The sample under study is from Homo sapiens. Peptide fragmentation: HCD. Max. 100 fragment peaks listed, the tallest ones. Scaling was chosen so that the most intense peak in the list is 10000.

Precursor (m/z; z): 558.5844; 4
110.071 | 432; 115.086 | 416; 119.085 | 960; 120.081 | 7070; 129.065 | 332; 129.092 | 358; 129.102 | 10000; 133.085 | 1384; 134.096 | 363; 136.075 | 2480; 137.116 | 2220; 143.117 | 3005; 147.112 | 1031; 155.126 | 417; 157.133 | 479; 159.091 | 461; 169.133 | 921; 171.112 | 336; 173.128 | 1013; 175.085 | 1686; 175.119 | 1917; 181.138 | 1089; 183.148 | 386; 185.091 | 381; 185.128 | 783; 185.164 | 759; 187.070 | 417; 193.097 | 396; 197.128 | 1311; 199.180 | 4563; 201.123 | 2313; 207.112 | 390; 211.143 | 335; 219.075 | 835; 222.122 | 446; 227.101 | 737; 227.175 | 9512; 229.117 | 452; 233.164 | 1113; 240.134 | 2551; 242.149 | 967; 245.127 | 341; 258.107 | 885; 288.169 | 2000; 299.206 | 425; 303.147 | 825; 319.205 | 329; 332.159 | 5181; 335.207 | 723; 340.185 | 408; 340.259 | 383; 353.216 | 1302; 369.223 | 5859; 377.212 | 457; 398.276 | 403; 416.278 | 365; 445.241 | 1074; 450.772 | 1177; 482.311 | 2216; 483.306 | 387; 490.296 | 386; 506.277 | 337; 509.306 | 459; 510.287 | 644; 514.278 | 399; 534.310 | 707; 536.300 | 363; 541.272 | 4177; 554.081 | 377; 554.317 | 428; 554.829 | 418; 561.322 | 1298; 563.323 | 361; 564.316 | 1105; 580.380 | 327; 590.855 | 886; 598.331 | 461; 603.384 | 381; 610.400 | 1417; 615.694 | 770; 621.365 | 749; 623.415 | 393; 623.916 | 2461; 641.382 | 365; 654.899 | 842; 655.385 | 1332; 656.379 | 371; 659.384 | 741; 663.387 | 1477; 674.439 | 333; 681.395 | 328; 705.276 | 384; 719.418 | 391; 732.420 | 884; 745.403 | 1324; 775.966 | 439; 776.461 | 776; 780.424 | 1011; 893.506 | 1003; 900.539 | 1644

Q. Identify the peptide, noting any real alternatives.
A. (pyro)-QKLQTVLEKINETLKLPPR - 99%

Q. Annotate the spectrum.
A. 175.119: y1; 222.122: b2-H2O; 240.134: b2; 335.207: b3-H2O; 353.216: b3; 369.223: y3; 482.311: y4; 534.310: y9++; 554.081: precursor-H2O++++; 554.317: precursor-NH3++++; 564.316: b5-H2O; 590.855: y10++; 610.400: y5; 654.899: y11++; 663.387: b6-H2O; 681.395: b6; 719.418: y12++; 775.966: y13++; 776.461: b7-H2O

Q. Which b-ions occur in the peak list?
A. b2, b3 and b6.

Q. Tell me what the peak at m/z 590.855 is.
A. What appears at m/z 590.855 is y10++, namely the last 10 residues (INETLKLPPR), charge 2+.

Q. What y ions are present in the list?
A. y1, y3, y4, y5, y9, y10, y11, y12 and y13.